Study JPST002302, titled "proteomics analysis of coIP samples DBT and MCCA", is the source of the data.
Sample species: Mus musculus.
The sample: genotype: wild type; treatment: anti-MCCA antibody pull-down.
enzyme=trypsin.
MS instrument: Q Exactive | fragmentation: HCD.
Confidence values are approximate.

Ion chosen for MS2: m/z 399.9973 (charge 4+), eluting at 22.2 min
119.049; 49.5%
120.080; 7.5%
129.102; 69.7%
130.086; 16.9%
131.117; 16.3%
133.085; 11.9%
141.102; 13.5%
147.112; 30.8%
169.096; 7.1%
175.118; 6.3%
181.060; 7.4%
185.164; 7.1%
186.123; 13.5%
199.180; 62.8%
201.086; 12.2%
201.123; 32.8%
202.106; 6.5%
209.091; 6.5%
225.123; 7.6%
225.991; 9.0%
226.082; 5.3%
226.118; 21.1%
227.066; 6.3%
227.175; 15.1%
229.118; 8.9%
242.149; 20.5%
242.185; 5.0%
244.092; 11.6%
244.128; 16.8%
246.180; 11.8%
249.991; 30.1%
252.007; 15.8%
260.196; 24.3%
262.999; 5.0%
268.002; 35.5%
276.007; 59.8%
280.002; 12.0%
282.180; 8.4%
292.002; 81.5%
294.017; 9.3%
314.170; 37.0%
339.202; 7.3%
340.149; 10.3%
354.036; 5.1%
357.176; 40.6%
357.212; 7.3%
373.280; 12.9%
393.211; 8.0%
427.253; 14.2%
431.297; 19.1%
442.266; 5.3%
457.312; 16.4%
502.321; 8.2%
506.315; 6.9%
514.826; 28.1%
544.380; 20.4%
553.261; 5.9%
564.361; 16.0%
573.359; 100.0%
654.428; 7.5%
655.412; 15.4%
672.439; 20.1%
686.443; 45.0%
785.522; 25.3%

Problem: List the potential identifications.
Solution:
1) LQDLVDKLQLK[Carbamidomethyl]VK (90%)

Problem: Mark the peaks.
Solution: 129.102: y1-H2O, 130.086: y1-NH3, 147.112: y1, 225.123: b2-NH3, 242.149: b2, 246.180: y2, 340.149: b3-NH3, 357.176: b3, 357.212: int. DKL, 431.297: y3, 457.312: y7^2+, 506.315: y8-NH3^2+, 514.826: y8^2+, 544.380: y4, 564.361: y9^2+, 655.412: y5-NH3, 672.439: y5, 785.522: y6

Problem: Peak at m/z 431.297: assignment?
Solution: mz=431.297; ion=y3; description=the last 3 residues (KVK), charge 1+

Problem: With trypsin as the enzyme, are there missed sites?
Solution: Yes: after K7 (1 in all).

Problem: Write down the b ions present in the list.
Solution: b2 and b3.

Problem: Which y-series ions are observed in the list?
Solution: y1, y2, y3, y4, y5, y6, y7, y8 and y9.